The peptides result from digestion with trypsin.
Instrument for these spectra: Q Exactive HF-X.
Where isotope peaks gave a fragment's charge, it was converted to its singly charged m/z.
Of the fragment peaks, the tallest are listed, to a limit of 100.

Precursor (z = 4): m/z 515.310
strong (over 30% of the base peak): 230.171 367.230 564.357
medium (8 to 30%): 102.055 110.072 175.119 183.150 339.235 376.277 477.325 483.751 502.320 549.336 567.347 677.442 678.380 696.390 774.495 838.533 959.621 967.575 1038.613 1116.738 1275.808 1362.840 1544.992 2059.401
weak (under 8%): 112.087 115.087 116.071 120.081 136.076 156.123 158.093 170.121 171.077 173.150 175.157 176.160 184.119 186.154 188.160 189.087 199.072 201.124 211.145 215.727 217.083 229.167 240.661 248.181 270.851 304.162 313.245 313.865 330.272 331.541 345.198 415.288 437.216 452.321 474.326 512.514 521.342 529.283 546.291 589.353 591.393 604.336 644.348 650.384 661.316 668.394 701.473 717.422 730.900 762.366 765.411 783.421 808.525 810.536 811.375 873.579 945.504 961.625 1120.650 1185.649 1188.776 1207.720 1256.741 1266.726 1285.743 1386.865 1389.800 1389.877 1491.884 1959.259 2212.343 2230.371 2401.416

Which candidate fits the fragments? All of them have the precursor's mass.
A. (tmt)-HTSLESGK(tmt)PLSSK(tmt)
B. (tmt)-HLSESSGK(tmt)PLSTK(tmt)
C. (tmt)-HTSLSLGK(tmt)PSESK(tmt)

B, i.e. (tmt)-HLSESSGK(tmt)PLSTK(tmt). The b and y ions that match come to 4 for A, 15 for B and 5 for C.

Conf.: 0.99
Fragment annotation: {"102.06": "imm. E", "110.07": "imm. H", "184.12": "b1^2", "230.17": "tag ion", "240.66": "b2^2", "339.24": "a1", "367.23": "b1", "376.28": "y1", "452.32": "a2", "477.33": "y2", "502.32": "int. SGK(tmt)", "549.34": "b3-H2O", "564.36": "y3", "567.35": "b3", "589.35": "int. SSGK(tmt)", "668.39": "a4", "677.44": "y4", "678.38": "b4-H2O", "696.39": "b4", "765.41": "b5-H2O", "774.50": "y5", "783.42": "b5", "1188.78": "y7", "1266.73": "b8-H2O", "1275.81": "y8", "1362.84": "y9", "1491.88": "y10"}